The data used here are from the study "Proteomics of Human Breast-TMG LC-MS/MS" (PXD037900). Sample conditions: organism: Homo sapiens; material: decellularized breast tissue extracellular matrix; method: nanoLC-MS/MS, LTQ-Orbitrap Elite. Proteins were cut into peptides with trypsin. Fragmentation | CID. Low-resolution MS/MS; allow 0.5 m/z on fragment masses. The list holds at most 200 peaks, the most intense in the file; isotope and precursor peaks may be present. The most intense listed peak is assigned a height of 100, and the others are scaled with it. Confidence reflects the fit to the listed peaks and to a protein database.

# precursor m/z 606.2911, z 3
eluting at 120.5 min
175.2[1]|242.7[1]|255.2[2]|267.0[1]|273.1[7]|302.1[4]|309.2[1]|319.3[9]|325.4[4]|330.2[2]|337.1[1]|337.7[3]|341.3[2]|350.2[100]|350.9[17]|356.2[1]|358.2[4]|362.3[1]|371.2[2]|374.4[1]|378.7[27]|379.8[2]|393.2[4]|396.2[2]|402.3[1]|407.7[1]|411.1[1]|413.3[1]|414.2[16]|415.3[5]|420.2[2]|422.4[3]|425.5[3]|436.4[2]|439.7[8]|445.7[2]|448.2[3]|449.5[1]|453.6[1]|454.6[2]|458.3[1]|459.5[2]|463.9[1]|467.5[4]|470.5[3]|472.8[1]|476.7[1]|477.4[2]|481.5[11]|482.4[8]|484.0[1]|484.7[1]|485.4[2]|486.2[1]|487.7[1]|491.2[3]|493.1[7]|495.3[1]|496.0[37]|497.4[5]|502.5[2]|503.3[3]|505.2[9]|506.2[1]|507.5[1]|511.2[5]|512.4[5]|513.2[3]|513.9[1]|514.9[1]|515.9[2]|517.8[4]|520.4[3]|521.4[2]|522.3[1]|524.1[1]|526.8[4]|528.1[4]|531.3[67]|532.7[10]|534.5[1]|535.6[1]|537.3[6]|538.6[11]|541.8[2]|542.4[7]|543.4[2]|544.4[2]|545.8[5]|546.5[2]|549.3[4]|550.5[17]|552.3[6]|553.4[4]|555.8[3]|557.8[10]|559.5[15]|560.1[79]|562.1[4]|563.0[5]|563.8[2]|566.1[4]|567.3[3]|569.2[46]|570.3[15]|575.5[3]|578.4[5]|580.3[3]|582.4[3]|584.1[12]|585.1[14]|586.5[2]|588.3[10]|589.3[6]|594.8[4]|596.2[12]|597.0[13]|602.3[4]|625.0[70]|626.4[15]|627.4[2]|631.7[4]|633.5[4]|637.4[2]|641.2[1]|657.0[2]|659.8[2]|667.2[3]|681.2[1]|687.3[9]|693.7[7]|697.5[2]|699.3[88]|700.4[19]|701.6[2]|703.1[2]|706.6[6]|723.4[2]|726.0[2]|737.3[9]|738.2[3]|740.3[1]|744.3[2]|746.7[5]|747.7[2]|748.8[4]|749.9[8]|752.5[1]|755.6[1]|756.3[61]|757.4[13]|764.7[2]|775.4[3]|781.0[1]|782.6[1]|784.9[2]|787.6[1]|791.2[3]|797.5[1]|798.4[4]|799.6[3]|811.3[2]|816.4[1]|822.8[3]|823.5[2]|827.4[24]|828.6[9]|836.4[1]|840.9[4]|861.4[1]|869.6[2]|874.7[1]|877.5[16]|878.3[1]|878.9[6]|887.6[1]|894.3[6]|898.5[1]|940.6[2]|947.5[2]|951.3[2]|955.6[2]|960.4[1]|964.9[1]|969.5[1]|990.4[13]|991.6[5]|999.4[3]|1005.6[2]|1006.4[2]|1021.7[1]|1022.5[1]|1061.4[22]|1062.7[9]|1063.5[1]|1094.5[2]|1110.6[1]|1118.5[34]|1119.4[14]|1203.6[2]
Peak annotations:
y4 448.2
y5 505.2
y6 602.3
y7 699.3
y7(2+) 350.2
y8 756.3
y8(2+) 378.7
y9 827.4
y9(2+) 414.2
y12 1094.5
y13(2+) 596.2
y14(2+) 625.0
y17(2+) 775.4
b6 569.2
b10 877.5
b10(2+) 439.7
b11 990.4
b11(2+) 496.0
b12 1061.4
b12(2+) 531.3
b13 1118.5
b13(2+) 560.1
y6-NH3 585.1
y5 13C 506.2
b6 13C 570.3
y7 13C 700.4
y8 13C 757.4
y9 13C 828.6
b10 13C 878.3
b11 13C 991.6
b13 13C 1119.4
Possible sequences: {"GPP(ox)GPM(ox)GPPGLAGPPGESGR": "35%", "GPP(ox)GP(ox)MGPPGLAGPPGESGR": "30%"}